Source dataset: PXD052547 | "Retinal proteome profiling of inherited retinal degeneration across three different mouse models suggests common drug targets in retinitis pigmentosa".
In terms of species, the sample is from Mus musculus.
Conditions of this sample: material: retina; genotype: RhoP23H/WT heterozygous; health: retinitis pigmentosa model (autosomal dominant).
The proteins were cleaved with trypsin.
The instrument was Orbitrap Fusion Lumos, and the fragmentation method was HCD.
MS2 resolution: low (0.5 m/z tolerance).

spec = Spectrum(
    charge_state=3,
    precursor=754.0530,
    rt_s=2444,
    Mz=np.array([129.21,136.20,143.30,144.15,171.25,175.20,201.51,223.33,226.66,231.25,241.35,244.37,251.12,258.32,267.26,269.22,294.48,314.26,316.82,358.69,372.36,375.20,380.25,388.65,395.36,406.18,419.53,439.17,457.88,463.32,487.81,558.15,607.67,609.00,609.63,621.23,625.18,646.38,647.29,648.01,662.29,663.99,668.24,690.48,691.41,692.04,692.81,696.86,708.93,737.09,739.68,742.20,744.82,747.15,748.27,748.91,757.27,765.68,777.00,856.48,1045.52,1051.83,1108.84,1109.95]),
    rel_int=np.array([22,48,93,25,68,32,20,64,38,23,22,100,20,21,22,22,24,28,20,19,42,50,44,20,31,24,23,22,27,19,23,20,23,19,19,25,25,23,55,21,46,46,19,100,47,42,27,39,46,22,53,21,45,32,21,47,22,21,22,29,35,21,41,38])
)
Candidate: GLSYETTESPRPVGQ(deam)VADKPK (40%); alternatively GLSYETTESPR(cit)PVGQVADKPK (15%)
These differ only in where the modification sits.
Precursor neutral mass: 2259.137 Da
Fragment matches, assuming the first:
  244.37 y2
  372.36 y3
  647.29 y12²⁺
  690.48 y13²⁺
  1045.52 y19²⁺
  171.25 b2
  258.32 b3
  129.21 y1-H2O
  143.30 a2
  136.20 imm(Y)